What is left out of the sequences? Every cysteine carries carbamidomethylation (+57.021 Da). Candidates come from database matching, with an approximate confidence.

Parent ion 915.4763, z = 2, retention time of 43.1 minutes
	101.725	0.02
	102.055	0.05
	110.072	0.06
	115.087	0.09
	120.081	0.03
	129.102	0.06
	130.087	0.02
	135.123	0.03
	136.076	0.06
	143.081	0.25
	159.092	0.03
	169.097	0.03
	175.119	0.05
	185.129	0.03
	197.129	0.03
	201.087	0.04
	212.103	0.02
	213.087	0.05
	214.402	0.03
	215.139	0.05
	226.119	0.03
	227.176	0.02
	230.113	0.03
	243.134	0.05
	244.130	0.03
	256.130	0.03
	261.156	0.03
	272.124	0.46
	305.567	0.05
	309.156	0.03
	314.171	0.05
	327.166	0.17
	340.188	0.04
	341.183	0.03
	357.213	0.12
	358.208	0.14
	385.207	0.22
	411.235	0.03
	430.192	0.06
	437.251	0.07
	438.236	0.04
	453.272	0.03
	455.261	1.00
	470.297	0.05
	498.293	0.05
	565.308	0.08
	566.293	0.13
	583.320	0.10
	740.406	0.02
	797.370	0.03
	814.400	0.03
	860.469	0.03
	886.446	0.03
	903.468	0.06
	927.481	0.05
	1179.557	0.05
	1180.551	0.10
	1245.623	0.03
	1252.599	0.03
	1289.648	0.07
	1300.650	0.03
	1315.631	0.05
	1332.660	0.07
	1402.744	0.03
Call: AAEILSDNIYR[Deamidated]QPPNK
Est. probability: 0.90
Also possible: n/a
PTMs: citrullination on R11
Elemental formula: C80H128N22O27
Calculated mass: 1828.9319 Da
Precursor error: +3.3 ppm
Cleavages seen: 12 of 15
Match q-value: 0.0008
Residues the ladder does not order: D7-N8, N15-K16
Assigned peaks: 261.156 is y2; 358.208 is y3; 455.261 is y4; 583.320 is y5; 740.406 is y6; 903.468 is y7; 1245.623 is y10; 1332.660 is y11; 143.081 is b2; 272.124 is b3; 385.207 is b4; 498.293 is b5; 814.400 is b8; 927.481 is b9; 129.102 is y1-H2O; 130.087 is y1-NH3; 341.183 is y3-NH3; 437.251 is y4-H2O; 438.236 is y4-NH3; 566.293 is y5-NH3; 886.446 is y7-NH3; 1315.631 is y11-NH3; 797.370 is b8-NH3; 115.087 is a2; 244.130 is a3; 357.213 is a4; 470.297 is a5; 201.087 is internal-AE; 212.103 is internal-PN; 215.139 is internal-EI-CO; 226.119 is internal-QP; 227.176 is internal-IL; 243.134 is internal-EI; 309.156 is internal-PPN; 314.171 is internal-AEI; 430.192 is internal-LSDN; 102.055 is immonium E; 136.076 is immonium Y

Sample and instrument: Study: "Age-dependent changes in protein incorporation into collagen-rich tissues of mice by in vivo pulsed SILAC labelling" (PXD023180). Source organism: Mus musculus. The sample: treatment: pulsed SILAC heavy lysine diet. The peptides result from digestion with trypsin. Which fragmentation method? HCD.